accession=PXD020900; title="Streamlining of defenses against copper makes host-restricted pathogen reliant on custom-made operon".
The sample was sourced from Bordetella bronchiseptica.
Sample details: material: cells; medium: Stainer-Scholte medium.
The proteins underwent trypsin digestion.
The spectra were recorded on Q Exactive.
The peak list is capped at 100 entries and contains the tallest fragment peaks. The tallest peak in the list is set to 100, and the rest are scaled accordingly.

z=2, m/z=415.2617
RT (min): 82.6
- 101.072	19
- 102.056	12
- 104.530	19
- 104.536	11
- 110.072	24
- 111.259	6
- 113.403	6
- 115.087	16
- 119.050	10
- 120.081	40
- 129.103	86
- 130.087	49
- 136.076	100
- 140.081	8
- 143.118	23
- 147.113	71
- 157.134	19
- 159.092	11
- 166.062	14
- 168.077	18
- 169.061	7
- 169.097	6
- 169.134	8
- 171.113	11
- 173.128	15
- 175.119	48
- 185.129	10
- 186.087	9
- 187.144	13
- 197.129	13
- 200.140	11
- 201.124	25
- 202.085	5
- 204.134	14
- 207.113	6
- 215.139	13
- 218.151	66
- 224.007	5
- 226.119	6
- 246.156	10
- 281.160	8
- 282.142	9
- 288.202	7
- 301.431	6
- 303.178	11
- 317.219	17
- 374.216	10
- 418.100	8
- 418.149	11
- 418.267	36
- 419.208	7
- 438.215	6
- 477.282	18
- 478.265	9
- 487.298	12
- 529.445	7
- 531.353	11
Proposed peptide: QGLLTVAK - 99%
Modified residues: none; Chemical formula: C37H68N10O11; Precursor mass error: +2.3 ppm; Backbone bonds with an ion: 6 of 7; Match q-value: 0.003; Residues the ladder does not order: Q1-G2
What each peak is: y_1+ = 147.113 | y_2+ = 218.151 | y_3+ = 317.219 | y_4+ = 418.267 | y_5+ = 531.353 | b_2+ = 186.087 | y_1-H2O+ = 129.103 | y_1-NH3+ = 130.087 | y_2-H2O+ = 200.140 | y_2-NH3+ = 201.124 | b_2-H2O+ = 168.077 | b_2-NH3+ = 169.061 | b_3-H2O+ = 281.160 | b_3-NH3+ = 282.142 | a_1+ = 101.072